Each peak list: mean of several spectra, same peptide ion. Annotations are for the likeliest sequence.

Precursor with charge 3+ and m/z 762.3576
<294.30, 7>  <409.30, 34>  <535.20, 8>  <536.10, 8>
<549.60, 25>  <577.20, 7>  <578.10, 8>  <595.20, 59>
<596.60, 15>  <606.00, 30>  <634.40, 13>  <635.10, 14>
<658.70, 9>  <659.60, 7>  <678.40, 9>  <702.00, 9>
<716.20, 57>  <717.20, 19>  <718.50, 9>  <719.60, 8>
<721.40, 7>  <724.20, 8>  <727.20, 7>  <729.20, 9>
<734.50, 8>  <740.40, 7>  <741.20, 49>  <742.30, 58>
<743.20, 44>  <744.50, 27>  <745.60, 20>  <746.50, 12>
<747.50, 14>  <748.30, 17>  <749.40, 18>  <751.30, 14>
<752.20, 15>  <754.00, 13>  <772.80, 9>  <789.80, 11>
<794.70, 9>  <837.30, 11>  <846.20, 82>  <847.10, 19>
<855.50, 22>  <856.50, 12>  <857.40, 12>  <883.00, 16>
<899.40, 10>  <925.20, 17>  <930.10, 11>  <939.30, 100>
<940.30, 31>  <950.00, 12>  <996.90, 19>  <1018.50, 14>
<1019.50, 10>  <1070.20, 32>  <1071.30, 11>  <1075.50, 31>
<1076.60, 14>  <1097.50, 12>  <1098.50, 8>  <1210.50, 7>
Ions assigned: b16 2+ at 939.30; b15 2+ at 846.20; y4 at 595.20; y5 at 742.30; b13 2+ at 716.20; y3 at 409.30; b18 2+ at 1070.20; y8 at 1075.50; b11 2+ at 606.00; b10 2+ at 549.60; y6 at 855.50; b17 2+ at 996.90; y7 at 1018.50; y8 13C at 1076.60; b12 2+ at 634.40; b10 at 1097.50; y6 13C at 856.50; b16-H2O 2+ at 930.10; y7 13C at 1019.50; b14 2+ at 772.80; b10 13C at 1098.50; y4-NH3 at 578.10; y4-H2O at 577.20; b11 at 1210.50; y2 at 294.30
Suggested sequence: ADHGDELPYVIGYLFWDM(+15.99)K - 99%
Theoretical neutral mass: 2284.0511 Da
Matched intensity: 55%
Cleavages seen: 9 of 18
Source protein: Pyrethroid hydrolase Ces2e (Ces2e, G3V7J5)
Residues whose order the peaks leave open: A1-V10

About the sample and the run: Source organism: Rattus norvegicus. Fragmentation type: CID. MS2 resolution: low (0.5 m/z tolerance).